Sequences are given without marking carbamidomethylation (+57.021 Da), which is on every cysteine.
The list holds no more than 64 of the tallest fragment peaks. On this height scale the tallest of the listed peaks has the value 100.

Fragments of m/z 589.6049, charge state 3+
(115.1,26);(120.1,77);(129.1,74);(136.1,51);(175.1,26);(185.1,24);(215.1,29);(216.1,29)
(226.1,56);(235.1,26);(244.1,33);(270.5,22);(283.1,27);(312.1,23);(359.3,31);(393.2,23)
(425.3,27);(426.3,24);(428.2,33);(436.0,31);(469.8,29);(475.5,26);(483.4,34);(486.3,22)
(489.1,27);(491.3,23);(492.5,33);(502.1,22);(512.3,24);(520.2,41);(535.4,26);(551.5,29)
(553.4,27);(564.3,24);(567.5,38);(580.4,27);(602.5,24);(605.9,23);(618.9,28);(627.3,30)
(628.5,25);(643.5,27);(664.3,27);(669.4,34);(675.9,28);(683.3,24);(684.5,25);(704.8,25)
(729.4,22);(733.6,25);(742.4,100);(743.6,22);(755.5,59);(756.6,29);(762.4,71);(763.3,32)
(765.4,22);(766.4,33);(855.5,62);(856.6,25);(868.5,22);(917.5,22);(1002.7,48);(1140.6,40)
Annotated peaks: 175.1 -> y1 +R, 627.3 -> y5, 742.4 -> y6 +D, 855.5 -> y7 +I, 428.2 -> y7(2+), 1002.7 -> y8 +F, 502.1 -> y8(2+), 618.9 -> y10(2+) +SF, 704.8 -> y12(2+) +GD, 762.4 -> y13(2+) +D, 551.5 -> y14(3+) +K, 244.1 -> b2 +DK, 359.3 -> b3 +D, 765.4 -> b7, 1140.6 -> b10 +FID, 226.1 -> b2-18, 120.1 -> imm F, 743.6 -> y6+i, 856.6 -> y7+i
Candidate: DKDGDSFFIDSHIDR
Confidence in the match: 0.99
Chemical formula: C76H111N21O28
Bond coverage: 9 of 14
Species: Toxoplasma gondii
Stretches of unproven order: G4-D5, S6-F7, S11-D14

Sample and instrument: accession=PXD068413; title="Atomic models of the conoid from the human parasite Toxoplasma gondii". The material is from Toxoplasma gondii. The enzyme used for digestion was trypsin. Measurements were performed with Orbitrap Eclipse as the instrument. Fragment m/z values are accurate only to about 0.5.